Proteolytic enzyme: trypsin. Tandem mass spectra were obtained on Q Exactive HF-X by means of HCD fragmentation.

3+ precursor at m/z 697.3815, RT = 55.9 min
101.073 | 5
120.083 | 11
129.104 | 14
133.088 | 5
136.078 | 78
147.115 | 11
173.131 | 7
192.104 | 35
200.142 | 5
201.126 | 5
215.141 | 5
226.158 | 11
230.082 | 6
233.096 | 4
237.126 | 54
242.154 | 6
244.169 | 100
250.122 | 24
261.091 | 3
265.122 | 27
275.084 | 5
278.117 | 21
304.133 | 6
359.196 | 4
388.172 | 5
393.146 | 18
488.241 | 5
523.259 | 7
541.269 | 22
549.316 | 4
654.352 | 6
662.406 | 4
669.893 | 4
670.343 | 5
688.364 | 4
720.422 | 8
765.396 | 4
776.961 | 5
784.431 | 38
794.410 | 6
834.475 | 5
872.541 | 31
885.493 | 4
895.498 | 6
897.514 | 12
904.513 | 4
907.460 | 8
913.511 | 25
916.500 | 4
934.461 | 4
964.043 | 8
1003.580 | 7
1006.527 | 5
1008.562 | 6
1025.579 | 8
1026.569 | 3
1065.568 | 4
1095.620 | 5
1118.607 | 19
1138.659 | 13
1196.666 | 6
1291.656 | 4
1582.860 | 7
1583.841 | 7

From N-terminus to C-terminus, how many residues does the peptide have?
Residue count: 19.

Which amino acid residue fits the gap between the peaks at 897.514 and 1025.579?
The residue mass of glutamine (Q) is 128.059, which matches the gap of 128.065.

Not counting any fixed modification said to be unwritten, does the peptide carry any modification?
The answer is no.

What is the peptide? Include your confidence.
YTGTDLTSILQLPAEKDPK
ID confidence: very high

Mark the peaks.
147.115 y1; 244.169 y2; 359.196 y3; 784.431 y7; 897.514 y8; 1025.579 y9; 1138.659 y10; 669.893 y12++; 720.422 y13++; 776.961 y14++; 834.475 y15++; 913.511 y17++; 964.043 y18++; 265.122 b2; 1065.568 b10; 129.104 y1-H2O; 226.158 y2-H2O; 670.343 y6-NH3; 904.513 y17-H2O++; 304.133 b3-H2O; 934.461 b9-H2O; 237.126 a2; 173.131 SI-CO internal; 201.126 SI internal; 215.141 LT internal; 242.154 LQ internal; 541.269 PAEKD internal; 101.073 imm Q; 136.078 imm Y
Likely interfering peptide: NYDMPIIMVTAK (2+), giving 278.117 b2; 393.146 b3; 549.316 y5; 872.541 y8; 1003.580 y9; 1118.607 y10